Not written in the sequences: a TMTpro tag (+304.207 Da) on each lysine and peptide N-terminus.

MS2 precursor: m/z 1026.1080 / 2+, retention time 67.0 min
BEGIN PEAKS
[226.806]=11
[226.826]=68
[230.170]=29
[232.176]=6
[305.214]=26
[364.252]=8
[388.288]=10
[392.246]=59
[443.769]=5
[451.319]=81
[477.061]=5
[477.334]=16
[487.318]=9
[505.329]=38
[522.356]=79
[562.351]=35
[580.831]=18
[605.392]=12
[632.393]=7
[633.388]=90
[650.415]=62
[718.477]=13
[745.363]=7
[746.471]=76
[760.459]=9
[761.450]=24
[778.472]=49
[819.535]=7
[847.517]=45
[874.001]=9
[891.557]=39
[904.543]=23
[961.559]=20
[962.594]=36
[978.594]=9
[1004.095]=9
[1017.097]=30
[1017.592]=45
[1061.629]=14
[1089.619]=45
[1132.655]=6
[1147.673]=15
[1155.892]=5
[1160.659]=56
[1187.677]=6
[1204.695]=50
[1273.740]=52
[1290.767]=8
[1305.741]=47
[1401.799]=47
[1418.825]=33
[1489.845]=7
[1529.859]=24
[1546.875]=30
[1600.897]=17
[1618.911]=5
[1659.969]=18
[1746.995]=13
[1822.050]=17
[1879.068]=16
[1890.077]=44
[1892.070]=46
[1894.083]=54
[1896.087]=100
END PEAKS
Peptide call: SLGALTGGQALQQAK
Conf.: 0.99
Modifications: only the fixed ones
Chemical formula: C77[13C]14H157N21[15N]4O27
Precursor mass error: -0.8 ppm
Intensity explained: 73%
Observed mass: 2050.201 Da
Specificity: one end was not made by the enzyme
Order not fixed by the main ion series: none
Identified fragments:
305.214: whole tag
364.252: a1
392.246: b1
451.319: y1
477.334: a2
487.318: b2-H2O
505.329: b2
522.356: y2
562.351: b3
605.392: a4
633.388: b4
650.415: y3
718.477: a5
746.471: b5
760.459: y4-H2O
761.450: y4-NH3
778.472: y4
847.517: b6
891.557: y5
904.543: b7
961.559: b8
962.594: y6
1017.097: p-H2O++
1017.592: p-NH3++
1061.629: a9
1089.619: b9
1132.655: a10
1147.673: y8
1160.659: b10
1187.677: y9-NH3
1204.695: y9
1273.740: b11
1305.741: y10
1401.799: b12
1418.825: y11
1529.859: b13
1546.875: y13
1600.897: b14
1659.969: y14

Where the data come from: The peptides come from proteins digested with trypsin. Mass spectrometer used: Orbitrap Fusion Lumos.